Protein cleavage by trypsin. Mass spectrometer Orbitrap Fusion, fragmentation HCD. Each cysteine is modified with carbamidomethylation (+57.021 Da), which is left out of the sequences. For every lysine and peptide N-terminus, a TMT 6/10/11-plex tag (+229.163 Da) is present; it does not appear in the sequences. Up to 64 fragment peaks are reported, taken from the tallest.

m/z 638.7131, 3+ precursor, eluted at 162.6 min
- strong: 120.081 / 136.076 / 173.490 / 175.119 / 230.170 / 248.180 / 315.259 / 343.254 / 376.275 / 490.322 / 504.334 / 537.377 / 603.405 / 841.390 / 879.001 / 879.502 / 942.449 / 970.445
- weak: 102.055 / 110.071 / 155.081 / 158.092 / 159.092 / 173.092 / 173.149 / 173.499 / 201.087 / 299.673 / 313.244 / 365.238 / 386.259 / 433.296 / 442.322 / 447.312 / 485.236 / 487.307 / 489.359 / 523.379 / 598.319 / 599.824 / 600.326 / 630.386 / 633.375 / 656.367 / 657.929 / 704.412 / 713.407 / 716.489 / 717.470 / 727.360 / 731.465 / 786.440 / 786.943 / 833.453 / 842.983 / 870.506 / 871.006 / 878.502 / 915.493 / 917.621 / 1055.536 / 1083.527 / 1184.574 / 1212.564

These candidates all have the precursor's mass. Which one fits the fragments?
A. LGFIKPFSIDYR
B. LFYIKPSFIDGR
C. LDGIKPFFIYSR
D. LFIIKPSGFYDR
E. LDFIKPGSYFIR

Candidate D. b and y ions with a match: 5 for A, 5 for B, 4 for C, 13 for D and 5 for E.

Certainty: 99%
Peak labels: {"cleaved tag": 230.170, "y1": 175.119, "y7": 841.390, "b1": 343.254, "imm. Y": 136.076, "imm. F": 120.081, "b5(2+)": 537.377, "b3": 603.405, "a1": 315.259, "b2": 490.322, "y11(2+) 13C": 786.943, "b11(2+) 13C": 871.006, "y11(2+)": 786.440, "b4": 716.489, "y1-17": 158.092, "b11(2+)": 870.506, "b8(2+)": 657.929, "y8(2+) 13C": 600.326, "y8(2+)": 599.824, "b9(2+)": 731.465, "y9(2+)": 656.367}